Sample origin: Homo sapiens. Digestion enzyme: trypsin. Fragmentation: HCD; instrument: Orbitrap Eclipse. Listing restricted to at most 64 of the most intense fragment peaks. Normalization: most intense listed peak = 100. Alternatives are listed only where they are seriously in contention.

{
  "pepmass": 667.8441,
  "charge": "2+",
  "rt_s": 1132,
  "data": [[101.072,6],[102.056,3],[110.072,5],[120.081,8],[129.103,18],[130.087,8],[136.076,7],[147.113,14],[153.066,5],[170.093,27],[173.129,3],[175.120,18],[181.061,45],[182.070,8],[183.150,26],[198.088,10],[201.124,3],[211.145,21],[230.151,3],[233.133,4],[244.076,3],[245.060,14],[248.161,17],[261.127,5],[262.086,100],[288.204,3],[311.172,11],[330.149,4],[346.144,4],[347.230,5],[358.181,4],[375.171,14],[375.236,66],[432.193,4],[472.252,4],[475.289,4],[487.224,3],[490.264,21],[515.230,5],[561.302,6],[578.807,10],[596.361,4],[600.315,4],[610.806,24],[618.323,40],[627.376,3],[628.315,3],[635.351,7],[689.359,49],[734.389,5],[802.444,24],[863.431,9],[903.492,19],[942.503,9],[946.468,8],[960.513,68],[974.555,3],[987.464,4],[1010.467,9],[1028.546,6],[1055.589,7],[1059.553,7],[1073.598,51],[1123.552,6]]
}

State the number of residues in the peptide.
13 amino acid residues.

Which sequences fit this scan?
NM[Oxidation]LGTLAGAN[Deamidated]SLR, 0.99

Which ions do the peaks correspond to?
173.129 is internal SL-CO; 175.120 is y1; 198.088 is b2-CH4SO; 201.124 is internal SL; 233.133 is internal M[Oxidation]L-CO; 244.076 is b2-H2O; 245.060 is b2-NH3; 261.127 is internal M[Oxidation]L; 262.086 is b2; 288.204 is y2; 311.172 is b3-CH4SO; 375.171 is b3; 375.236 is y3; 432.193 is b4; 472.252 is y4-H2O; 490.264 is y4; 515.230 is b5-H2O; 561.302 is y5; 600.315 is y6-H2O; 618.323 is y6; 628.315 is b6-H2O; 689.359 is y7; 802.444 is y8; 903.492 is y9; 942.503 is y10-H2O; 960.513 is y10; 1055.589 is y11-H2O; 1073.598 is y11

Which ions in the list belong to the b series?
b2, b3 and b4.